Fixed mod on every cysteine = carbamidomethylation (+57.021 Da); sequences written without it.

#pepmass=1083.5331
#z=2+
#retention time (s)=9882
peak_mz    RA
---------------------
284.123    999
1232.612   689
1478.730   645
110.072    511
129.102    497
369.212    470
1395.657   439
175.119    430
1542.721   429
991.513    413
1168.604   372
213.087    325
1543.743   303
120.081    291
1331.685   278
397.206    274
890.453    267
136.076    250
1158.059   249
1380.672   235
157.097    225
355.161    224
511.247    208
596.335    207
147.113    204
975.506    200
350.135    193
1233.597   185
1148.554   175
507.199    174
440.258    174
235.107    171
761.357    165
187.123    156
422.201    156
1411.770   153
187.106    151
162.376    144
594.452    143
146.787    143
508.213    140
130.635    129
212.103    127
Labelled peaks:
284.123  internal APD
1232.612  y12
1478.730  y14-CH4SO
129.102  a2
1395.657  y13
175.119  y1
1542.721  y14
1168.604  y12-CH4SO
120.081  immonium F
397.206  internal PDAI
890.453  y8
136.076  immonium Y
157.097  b2
355.161  internal APDA
511.247  b6
422.201  b5-H2O
Proposed peptide: GVAPDAIFYGGLDAQSGPM[+15.9949]KR
Match probability: 90%
Molecular formula: C95H148N26O30S
Calculated monoisotopic mass: 2165.0575 Da
Share of listed intensity explained: 52%
Bond coverage: 7 of 20
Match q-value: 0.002
Observed mass: 2165.052 Da
Order not fixed by the main ion series: G1-V2, A3-A6, G10-D13, A14-K20

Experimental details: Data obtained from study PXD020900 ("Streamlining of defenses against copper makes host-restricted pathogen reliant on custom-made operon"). This sample is of Bordetella bronchiseptica origin. Experimental condition: material: cells; medium: Stainer-Scholte medium. The proteins were cleaved with trypsin. Tandem mass spectra were obtained on Q Exactive.